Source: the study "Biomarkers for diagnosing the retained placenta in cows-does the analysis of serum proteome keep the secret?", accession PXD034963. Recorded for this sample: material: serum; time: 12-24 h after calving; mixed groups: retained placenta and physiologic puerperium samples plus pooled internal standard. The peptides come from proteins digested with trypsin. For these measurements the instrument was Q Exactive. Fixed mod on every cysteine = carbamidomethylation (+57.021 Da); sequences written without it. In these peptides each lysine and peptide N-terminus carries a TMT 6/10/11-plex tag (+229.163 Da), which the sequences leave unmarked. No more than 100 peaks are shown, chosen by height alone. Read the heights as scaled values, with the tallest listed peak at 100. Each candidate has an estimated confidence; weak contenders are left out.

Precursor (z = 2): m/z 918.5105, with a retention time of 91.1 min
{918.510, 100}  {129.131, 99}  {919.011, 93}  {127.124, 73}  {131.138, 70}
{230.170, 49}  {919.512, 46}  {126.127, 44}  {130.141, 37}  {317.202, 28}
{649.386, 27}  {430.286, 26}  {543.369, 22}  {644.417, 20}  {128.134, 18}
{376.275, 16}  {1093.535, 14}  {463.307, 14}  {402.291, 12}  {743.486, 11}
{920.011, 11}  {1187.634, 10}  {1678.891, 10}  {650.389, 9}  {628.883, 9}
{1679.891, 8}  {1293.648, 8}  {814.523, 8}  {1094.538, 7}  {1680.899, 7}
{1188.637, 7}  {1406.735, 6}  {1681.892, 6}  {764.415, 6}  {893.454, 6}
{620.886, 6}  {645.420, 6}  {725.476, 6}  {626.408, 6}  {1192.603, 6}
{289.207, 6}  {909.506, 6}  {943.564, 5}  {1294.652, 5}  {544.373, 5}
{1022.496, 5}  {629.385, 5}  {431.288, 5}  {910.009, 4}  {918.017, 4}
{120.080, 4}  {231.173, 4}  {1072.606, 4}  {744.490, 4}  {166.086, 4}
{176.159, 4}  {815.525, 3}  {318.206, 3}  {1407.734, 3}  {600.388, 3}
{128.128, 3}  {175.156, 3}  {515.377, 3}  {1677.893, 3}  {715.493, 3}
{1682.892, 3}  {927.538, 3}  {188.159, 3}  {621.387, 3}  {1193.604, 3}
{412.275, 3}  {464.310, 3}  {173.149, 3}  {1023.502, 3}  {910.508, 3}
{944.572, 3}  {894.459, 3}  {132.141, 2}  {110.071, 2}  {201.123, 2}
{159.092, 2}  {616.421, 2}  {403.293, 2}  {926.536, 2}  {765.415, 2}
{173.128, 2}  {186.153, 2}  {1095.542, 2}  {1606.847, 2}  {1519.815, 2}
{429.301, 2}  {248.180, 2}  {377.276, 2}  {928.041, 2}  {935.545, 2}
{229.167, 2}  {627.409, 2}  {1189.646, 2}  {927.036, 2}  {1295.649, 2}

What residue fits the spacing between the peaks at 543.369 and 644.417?
The gap amounts to 101.048; the matching residue is threonine (T) at residue mass 101.048.

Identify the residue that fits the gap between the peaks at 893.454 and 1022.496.
Delta = 129.042; match: glutamate (E) (residue mass 129.043).

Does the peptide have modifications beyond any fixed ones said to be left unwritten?
No.

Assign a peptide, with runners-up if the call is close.
SILTVAEEDWSK
Conf.: firm, 99%

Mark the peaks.
126.127: reporter | 127.124: reporter | 128.128: reporter | 128.134: reporter | 129.131: reporter | 130.141: reporter | 131.138: reporter | 132.141: reporter iso1 | 159.092: imm(W) | 173.128: int TV-CO | 201.123: int TV | 230.170: cleaved tag | 231.173: cleaved tag iso1 | 289.207: a1 | 317.202: b1 | 318.206: b1 iso1 | 376.275: y1 | 377.276: y1 iso1 | 402.291: a2 | 403.293: a2 iso1 | 412.275: b2-H2O | 430.286: b2 | 431.288: b2 iso1 | 463.307: y2 | 464.310: y2 iso1 | 515.377: a3 | 543.369: b3 | 544.373: b3 iso1 | 616.421: a4 | 626.408: b4-H2O | 627.409: b4-H2O iso1 | 644.417: b4 | 645.420: b4 iso1 | 649.386: y3 | 650.389: y3 iso1 | 715.493: a5 | 725.476: b5-H2O | 743.486: b5 | 744.490: b5 iso1 | 764.415: y4 | 765.415: y4 iso1 | 814.523: b6 | 815.525: b6 iso1 | 893.454: y5 | 894.459: y5 iso1 | 909.506: precursor-H2O++ | 910.009: precursor-H2O++ iso1 | 910.508: precursor-H2O++ iso2 | 918.510: precursor++ | 919.011: precursor++ iso1 | 919.512: precursor++ iso2 | 920.011: precursor++ iso3 | 943.564: b7 | 944.572: b7 iso1 | 1022.496: y6 | 1023.502: y6 iso1 | 1072.606: b8 | 1093.535: y7 | 1094.538: y7 iso1 | 1095.542: y7 iso2 | 1187.634: b9 | 1188.637: b9 iso1 | 1189.646: b9 iso2 | 1192.603: y8 | 1193.604: y8 iso1 | 1293.648: y9 | 1294.652: y9 iso1 | 1295.649: y9 iso2 | 1406.735: y10 | 1407.734: y10 iso1 | 1519.815: y11

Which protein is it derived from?
Ig-like domain-containing protein (G5E5T5), residues 451 to 462; the same sequence is also encoded elsewhere (other genes: 3).

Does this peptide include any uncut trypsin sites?
The peptide contains none.

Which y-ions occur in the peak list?
y1, y2, y3, y4, y5, y6, y7, y8, y9, y10 and y11.

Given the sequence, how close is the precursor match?
Since the calculated m/z is 918.5114, the error works out to -1.0 ppm.